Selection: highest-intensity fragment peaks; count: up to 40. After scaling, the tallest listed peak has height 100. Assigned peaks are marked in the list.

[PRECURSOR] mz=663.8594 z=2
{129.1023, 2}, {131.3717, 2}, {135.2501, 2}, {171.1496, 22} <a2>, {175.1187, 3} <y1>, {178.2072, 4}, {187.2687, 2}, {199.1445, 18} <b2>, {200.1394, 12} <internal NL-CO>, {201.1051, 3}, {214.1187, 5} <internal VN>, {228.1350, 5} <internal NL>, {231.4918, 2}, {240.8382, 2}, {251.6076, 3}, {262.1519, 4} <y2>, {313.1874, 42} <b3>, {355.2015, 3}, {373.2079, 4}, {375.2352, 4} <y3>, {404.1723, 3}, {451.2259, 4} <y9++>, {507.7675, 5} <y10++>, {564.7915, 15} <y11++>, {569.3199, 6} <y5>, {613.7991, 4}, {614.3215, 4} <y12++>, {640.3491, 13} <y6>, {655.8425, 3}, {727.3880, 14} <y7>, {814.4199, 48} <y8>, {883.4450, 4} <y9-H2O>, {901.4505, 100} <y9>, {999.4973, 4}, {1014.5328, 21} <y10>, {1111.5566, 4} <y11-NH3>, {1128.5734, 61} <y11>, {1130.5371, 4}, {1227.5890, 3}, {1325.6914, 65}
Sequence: VVNLSSSAGHLSR - secure, 99%
Modifications: none | Calculated monoisotopic mass: 1325.7052 Da | Precursor error: -0.7 ppm | Cleavages seen: 11 of 12 | Species: Trichoplusia ni | Precursor neutral mass: 1325.704 Da | Residues the ladder does not order: G9-H10

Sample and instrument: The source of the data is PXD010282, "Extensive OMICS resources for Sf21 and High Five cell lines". The study covers Spodoptera frugiperda and Trichoplusia ni. Sample conditions: strain: High Five; material: cells; extract: tryptic peptides, high pH reversed-phase prefractionated; method: MaxQuant Andromeda peak list, HCD FTMS. Enzyme used for proteolysis: trypsin. Charge deconvolution was applied to those fragments whose charge was readable.